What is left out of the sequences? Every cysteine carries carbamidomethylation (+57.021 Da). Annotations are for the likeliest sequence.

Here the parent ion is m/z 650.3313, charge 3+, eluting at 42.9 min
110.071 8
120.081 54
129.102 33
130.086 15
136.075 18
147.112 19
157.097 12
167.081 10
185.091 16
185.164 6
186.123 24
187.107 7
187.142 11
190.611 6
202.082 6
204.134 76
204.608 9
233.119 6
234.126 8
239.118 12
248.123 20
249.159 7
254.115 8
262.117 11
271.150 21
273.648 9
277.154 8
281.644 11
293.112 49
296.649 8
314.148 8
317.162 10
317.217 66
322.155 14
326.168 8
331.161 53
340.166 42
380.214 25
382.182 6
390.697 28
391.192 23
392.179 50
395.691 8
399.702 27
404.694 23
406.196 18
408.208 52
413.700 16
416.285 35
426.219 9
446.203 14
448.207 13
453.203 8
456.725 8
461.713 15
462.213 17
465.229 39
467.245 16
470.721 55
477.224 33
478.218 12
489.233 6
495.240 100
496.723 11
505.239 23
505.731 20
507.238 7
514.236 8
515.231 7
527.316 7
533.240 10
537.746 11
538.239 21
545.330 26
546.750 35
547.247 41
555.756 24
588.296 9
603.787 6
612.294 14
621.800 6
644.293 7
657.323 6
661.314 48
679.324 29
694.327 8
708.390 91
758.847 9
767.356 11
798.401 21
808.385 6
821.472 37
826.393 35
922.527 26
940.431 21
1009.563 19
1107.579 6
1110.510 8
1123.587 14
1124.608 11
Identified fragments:
- 110.071: H immonium
- 120.081: F immonium
- 129.102: y1-H2O
- 130.086: y1-NH3
- 136.075: Y immonium
- 147.112: y1
- 157.097: internal SP-CO
- 167.081: internal SP-H2O
- 185.091: internal SP
- 186.123: y2-H2O
- 187.107: y2-NH3
- 202.082: internal NS
- 204.134: y2
- 204.608: b3 2+
- 239.118: b4-H2O 2+
- 248.123: b4 2+
- 249.159: internal IY-CO
- 262.117: internal FN
- 271.150: b2
- 277.154: internal IY
- 293.112: internal YE
- 296.649: b5 2+
- 317.217: y3
- 331.161: b6-H2O 2+
- 340.166: b6 2+
- 380.214: a3
- 392.179: internal YEV
- 404.694: b7-H2O 2+
- 406.196: internal IYE
- 408.208: b3
- 413.700: b7 2+
- 416.285: y4
- 446.203: internal PSFN
- 461.713: b8-H2O 2+
- 462.213: b8-H2O 2+ M+1
- 465.229: internal STIY
- 467.245: a4
- 470.721: b8 2+
- 477.224: b4-H2O
- 478.218: b4-NH3
- 495.240: b4
- 514.236: b9 2+
- 527.316: y5-H2O
- 545.330: y5
- 555.756: b10-H2O 2+
- 612.294: b11-H2O 2+
- 661.314: b6-H2O
- 679.324: b6
- 708.390: y6
- 758.847: b13-NH3 2+
- 767.356: b13 2+
- 798.401: a7
- 808.385: b7-H2O
- 821.472: y7
- 826.393: b7
- 922.527: y8
- 940.431: b8
- 1110.510: b10-H2O
- 1123.587: y10
Suggested sequence: RNHSPSFNSTIYEVIGK
P(correct): 99%
Mods: none
Calculated monoisotopic mass: 1947.9803 Da
Precursor error: -4.2 ppm
Backbone bonds with an ion: 15 of 16
Species: Homo sapiens
Observed mass: 1947.972 Da
Residues the ladder does not order: R1-N2

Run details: The sample was prepared from Homo sapiens. The proteins underwent trypsin digestion. Fragmentation: HCD.